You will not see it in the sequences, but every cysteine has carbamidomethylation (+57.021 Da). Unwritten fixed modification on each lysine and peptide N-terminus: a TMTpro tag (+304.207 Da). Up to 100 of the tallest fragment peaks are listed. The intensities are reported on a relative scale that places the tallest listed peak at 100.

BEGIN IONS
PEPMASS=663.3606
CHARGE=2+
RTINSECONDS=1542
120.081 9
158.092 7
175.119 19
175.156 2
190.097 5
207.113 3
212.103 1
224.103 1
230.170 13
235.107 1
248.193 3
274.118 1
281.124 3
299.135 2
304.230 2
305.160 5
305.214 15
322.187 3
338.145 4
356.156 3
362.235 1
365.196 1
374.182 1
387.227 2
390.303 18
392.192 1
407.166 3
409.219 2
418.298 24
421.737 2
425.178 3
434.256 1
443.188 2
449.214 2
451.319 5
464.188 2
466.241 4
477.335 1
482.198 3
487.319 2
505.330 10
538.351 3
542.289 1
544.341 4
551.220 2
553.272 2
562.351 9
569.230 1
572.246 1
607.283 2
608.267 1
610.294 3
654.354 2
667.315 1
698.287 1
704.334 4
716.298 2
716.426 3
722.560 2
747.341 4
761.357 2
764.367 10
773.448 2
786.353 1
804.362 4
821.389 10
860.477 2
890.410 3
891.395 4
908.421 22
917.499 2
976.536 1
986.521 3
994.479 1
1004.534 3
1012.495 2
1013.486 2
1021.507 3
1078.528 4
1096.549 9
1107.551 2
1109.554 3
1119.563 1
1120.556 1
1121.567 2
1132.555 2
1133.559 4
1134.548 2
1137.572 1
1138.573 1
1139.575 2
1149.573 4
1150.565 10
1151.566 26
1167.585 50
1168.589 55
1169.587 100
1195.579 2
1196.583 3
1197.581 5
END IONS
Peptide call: LSGPGGSGSFR - near certain
PTMs: only the fixed ones | Molecular formula: C51[13C]7H93N15[15N]2O18 | Intensity explained: 37% | Bonds covered: 10 of 10 | Protein match: Internexin neuronal intermediate filament protein, alpha (Ina, G3V8Q2) | Species: Rattus norvegicus | Precursor neutral mass: 1324.707 Da
Ion assignments:
mz,ion
120.081,F immonium
158.092,y1-17
175.119,y1
212.103,int(GPG)
299.135,int(SGPG)
305.160,y2-17
305.214,tag ion
322.187,y2
356.156,int(PGGSG)
390.303,a1
392.192,y3-17
409.219,y3
418.298,b1
443.188,int(PGGSGS)
449.214,y4-17
466.241,y4
477.335,a2
487.319,b2-18
505.330,b2
544.341,b3-18
553.272,y5
562.351,b3
610.294,y6
654.354,prec-18^2+
667.315,y7
716.426,b5
747.341,y8-17
764.367,y8
773.448,b6
804.362,y9-17
821.389,y9
860.477,b7
890.410,y10-18
891.395,y10-17
908.421,y10
917.499,b8
976.536,a9
986.521,b9-18
1004.534,b9

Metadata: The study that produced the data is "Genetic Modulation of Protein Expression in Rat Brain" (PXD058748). This one is from Rattus norvegicus. Sample conditions: material: whole brain. Digestion protease: trypsin. Instrument = Orbitrap Fusion; fragmentation = HCD.